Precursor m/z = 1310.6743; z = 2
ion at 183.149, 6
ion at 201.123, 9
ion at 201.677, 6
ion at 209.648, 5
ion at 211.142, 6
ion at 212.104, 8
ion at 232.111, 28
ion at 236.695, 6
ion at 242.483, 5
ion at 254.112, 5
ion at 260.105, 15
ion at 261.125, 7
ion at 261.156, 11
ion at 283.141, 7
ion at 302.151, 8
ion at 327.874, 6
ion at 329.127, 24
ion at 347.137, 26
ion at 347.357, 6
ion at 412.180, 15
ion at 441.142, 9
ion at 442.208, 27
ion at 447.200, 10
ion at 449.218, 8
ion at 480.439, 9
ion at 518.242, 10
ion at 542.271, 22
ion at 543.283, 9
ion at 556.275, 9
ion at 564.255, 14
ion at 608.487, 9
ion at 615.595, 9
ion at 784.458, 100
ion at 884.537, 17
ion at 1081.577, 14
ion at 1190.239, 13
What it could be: {"C(cam)VSIAPGFFDTPLFNAVPNAELLK": 0.60, "anything else": 0.40}
Observed mass: 2619.334 Da
Interpreted peaks:
201.123 internal-SI
212.104 internal-PN
232.111 a2
260.105 b2
283.141 internal-PNA
302.151 internal-PGF
329.127 b3-H2O
347.137 b3
412.180 internal-PNAE
442.208 b4-H2O
449.218 internal-PGFF
784.458 y7

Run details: The material is from Schistosoma mansoni. enzyme=trypsin.